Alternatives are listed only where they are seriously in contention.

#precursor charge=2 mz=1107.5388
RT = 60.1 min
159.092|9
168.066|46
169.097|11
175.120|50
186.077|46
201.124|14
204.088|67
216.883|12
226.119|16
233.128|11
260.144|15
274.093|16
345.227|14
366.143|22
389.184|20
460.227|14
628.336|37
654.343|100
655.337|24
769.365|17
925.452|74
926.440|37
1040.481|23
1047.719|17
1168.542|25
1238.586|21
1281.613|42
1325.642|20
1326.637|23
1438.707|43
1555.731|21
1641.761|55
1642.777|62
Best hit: MKEALSSWLQDGVDGFQFR
Posterior probability: 99%
Next best: -
Modified residues: none; Calculated monoisotopic mass: 2213.0575 Da; Precursor error: +2.5 ppm; Bonds covered: 11 of 18; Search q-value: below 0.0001; Protein: Amino acid transporter heavy chain SLC3A2 (Slc3a2, P10852); Residues: 224-242; Order not shown by the fragments: M1-K2, S6-W8, G12-V13, G15-F18
Ions assigned: immonium W (159.092) | y1 (175.120) | int LS (201.124) | b2 (260.144) | b3 (389.184) | b4 (460.227) | y5 (654.343) | y6 (769.365) | y8 (925.452) | y9 (1040.481) | y10 (1168.542) | y11 (1281.613) | y14 (1641.761) | y14 13C (1642.777)

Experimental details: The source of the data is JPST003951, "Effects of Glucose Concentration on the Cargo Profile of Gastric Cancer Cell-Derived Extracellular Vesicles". Source organism: Mus musculus. EVs isolated from conditioned media of GAN-KP cells; proteins analysed by LC-MS/MS on a Q Exactive and searched against SwissProt Mus musculus. Sample conditions: strain: GAN-KP gastric cancer cells; material: extracellular vesicles from conditioned medium. The protease here was trypsin. Acquisition was done on Q Exactive.